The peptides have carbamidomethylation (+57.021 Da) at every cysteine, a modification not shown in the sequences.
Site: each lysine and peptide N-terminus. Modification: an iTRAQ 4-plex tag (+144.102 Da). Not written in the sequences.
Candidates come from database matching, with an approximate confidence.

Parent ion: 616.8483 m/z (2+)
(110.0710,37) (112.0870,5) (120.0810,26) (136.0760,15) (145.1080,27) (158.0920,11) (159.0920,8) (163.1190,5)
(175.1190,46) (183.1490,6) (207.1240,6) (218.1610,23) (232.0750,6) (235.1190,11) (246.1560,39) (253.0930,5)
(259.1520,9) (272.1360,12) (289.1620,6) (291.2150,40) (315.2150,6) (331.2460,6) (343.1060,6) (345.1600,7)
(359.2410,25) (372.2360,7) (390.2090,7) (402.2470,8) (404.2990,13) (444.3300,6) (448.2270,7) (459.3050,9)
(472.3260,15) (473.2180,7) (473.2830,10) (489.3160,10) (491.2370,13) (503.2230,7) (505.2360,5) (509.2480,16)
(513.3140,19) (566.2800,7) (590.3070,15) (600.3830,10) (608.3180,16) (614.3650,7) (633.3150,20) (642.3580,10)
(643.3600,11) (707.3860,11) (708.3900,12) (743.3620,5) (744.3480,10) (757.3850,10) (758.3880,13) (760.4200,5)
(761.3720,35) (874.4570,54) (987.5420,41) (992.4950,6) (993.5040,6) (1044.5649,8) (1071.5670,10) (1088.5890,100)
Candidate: TILQCALNR
Conf.: high, 99%
Next best: -
Intensity explained: 44%
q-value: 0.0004
Measured neutral mass: 1231.682 Da
Order taken from the database: none
Matched peaks: immonium R-NH3 = 112.0870, intact tag = 145.1080, y1-NH3+ = 158.0920, y1+ = 175.1190, a1+ = 218.1610, b1+ = 246.1560, y2-NH3+ = 272.1360, y2+ = 289.1620, a2+ = 331.2460, internal CAL = 345.1600, b2+ = 359.2410, y3+ = 402.2470, a3+ = 444.3300, b3+ = 472.3260, internal LQCA = 473.2180, y4+ = 473.2830, b4+ = 600.3830, y5+ = 633.3150, y6-NH3+ = 744.3480, b5+ = 760.4200, y6+ = 761.3720, y7+ = 874.4570, y8+ = 987.5420

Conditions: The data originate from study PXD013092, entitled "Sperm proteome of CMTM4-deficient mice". Taxonomy: Mus musculus. The sample: material: sperm; itraq mix: Cmtm4 knockout and wild type. Enzyme used for proteolysis: trypsin. MS/MS acquired on Q Exactive.